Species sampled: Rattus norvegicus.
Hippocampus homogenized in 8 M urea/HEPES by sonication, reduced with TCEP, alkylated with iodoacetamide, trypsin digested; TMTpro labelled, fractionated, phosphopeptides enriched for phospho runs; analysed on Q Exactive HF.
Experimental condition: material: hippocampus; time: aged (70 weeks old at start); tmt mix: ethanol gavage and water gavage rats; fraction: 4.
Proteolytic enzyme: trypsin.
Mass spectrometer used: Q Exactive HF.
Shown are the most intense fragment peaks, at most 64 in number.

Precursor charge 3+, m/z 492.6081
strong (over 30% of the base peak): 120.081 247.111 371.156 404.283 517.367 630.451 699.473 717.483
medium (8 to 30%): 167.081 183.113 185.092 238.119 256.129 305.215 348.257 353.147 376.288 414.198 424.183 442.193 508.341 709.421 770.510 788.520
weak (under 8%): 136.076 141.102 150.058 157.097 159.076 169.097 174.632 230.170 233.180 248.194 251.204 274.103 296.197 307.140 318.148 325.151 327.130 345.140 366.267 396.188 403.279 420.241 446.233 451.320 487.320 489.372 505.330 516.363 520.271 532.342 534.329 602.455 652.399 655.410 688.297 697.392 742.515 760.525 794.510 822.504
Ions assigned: internal-AP-CO = 141.102, y1 = 150.058, internal-PS-CO = 157.097, internal-SA = 159.076, internal-PS-H2O = 167.081, internal-AP = 169.097, internal-PS = 185.092, internal-SAP-H2O = 238.119, y2 = 247.111, internal-SAP = 256.129, internal-SAD = 274.103, tag ion = 305.215, y3 = 318.148, internal-SADA = 345.140, internal-PSAD = 371.156, a1 = 376.288, b1 = 404.283, internal-PSADA = 442.193, a2 = 489.372, b2 = 517.367, a3 = 602.455, b3 = 630.451, y7 = 688.297, b4-H2O = 699.473, b4 = 717.483, a5 = 760.525, b5-H2O = 770.510, b5 = 788.520
Plausible peptides: {"[TMTpro]-VIISAPSADAPM": "almost certain"}
Mods: a TMTpro tag on the N-terminus | Intensity explained: 70% | Bonds covered: 8 of 11 | Specificity: one end was not made by the enzyme | Residues whose order the peaks leave open: P6-D9